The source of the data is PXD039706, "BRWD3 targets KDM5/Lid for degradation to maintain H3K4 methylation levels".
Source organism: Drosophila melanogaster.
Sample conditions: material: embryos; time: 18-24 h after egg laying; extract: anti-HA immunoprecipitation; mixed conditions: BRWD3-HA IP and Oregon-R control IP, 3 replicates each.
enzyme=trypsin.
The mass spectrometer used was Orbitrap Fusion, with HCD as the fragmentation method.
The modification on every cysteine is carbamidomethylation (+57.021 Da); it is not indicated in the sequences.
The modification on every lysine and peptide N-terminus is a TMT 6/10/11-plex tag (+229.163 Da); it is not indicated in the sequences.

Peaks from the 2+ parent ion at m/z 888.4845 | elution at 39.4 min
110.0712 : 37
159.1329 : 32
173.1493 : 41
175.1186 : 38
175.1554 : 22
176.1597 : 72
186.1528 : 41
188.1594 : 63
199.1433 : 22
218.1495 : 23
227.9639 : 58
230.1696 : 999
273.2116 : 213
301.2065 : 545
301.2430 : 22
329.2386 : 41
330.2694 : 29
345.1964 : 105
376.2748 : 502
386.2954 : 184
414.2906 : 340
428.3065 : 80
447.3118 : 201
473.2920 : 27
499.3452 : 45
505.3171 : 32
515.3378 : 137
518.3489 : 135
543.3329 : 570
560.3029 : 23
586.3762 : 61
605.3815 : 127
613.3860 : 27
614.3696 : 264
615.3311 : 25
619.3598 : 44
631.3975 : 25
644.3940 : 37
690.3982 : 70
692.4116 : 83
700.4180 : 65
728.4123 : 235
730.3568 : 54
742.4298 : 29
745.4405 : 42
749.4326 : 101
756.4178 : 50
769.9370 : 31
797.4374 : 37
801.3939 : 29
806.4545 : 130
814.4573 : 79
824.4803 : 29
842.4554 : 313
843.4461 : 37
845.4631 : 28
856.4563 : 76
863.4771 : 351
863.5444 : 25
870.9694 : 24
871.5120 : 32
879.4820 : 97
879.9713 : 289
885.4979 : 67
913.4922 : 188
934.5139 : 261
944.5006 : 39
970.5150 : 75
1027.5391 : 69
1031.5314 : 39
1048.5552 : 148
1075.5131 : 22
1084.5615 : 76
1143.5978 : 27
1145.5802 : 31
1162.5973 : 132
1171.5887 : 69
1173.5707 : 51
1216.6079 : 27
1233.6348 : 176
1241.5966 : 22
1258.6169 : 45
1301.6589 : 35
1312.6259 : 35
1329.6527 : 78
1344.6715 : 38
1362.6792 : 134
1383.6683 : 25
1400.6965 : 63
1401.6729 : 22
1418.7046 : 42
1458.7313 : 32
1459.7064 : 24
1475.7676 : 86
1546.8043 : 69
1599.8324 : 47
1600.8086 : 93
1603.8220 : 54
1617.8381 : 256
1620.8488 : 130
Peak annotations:
| m/z | ion |
|---|---|
| 376.27 | y1 |
| 447.31 | y2 |
| 518.35 | y3 |
| 605.38 | y4 |
| 692.41 | y5 |
| 749.43 | y6 |
| 806.45 | y7 |
| 863.48 | y8 |
| 934.51 | y9 |
| 1048.56 | y10 |
| 1162.60 | y11 |
| 1233.63 | y12 |
| 1362.68 | y13 |
| 1475.77 | y14 |
| 301.21 | b1 |
| 414.29 | b2 |
| 543.33 | b3 |
| 614.37 | b4 |
| 728.41 | b5 |
| 842.46 | b6 |
| 913.49 | b7 |
| 970.52 | b8 |
| 1027.54 | b9 |
| 1084.56 | b10 |
| 1171.59 | b11 |
| 1258.62 | b12 |
| 1329.65 | b13 |
| 1400.70 | b14 |
| 845.46 | y8-H2O |
| 1031.53 | y10-NH3 |
| 1145.58 | y11-NH3 |
| 1216.61 | y12-NH3 |
| 1344.67 | y13-H2O |
| 1458.73 | y14-NH3 |
| 1241.60 | b12-NH3 |
| 1312.63 | b13-NH3 |
| 1383.67 | b14-NH3 |
| 273.21 | a1 |
| 386.30 | a2 |
| 515.34 | a3 |
| 586.38 | a4 |
| 700.42 | a5 |
| 814.46 | a6 |
| 885.50 | a7 |
| 1143.60 | a11 |
| 1301.66 | a13 |
| 879.48 | p-H2O^2 |
| 879.97 | p-NH3^2 |
| 230.17 | intact tag |
Candidate: AIEANNAGGGSSAAK (confident, 99%)
Mods: only the fixed ones | Molecular formula: C68[13C]8H128N20[15N]2O26 | Monoisotopic mass: 1774.9579 Da | Precursor error: -2.0 ppm | Matched intensity: 77% | Organism: Drosophila melanogaster | Precursor neutral mass: 1774.954 Da